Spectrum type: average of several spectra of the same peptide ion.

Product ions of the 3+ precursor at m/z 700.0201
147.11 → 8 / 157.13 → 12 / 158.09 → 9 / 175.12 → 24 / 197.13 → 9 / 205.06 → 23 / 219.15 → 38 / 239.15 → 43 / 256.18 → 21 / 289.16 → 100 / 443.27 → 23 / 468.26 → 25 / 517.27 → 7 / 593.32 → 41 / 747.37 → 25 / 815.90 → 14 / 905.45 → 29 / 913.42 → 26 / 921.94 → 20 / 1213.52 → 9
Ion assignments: y1 +R at 175.12 | y3 +GG at 289.16 | y5 +ID at 517.27 | y8++ +RLV at 443.27 | y11++ +NAD at 593.32 | y15++ at 815.90 | y17++ +PD at 921.94 | b2 +VR at 256.18 | b4 +PD at 468.26 | b8 at 913.42 | b11 +NAD at 1213.52 | b16++ at 905.45 | y1-NH3 at 158.09 | b2-NH3 at 239.15
Peptide matches:
1) VRPDMAQN(deam)NADRLVIDGGR (probable)
Modifications: deamidation on N8 | Monoisotopic mass: 2097.0385 Da | Cleavages seen: 7 of 18 | From protein: Antigen 43 (flu, P39180) | Order not shown by the fragments: V1-R2, P3-D4, M5-N8, N9-D11, R12-V14, I15-D16

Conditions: The sample comes from Escherichia coli. MS2 fragmentation method: HCD.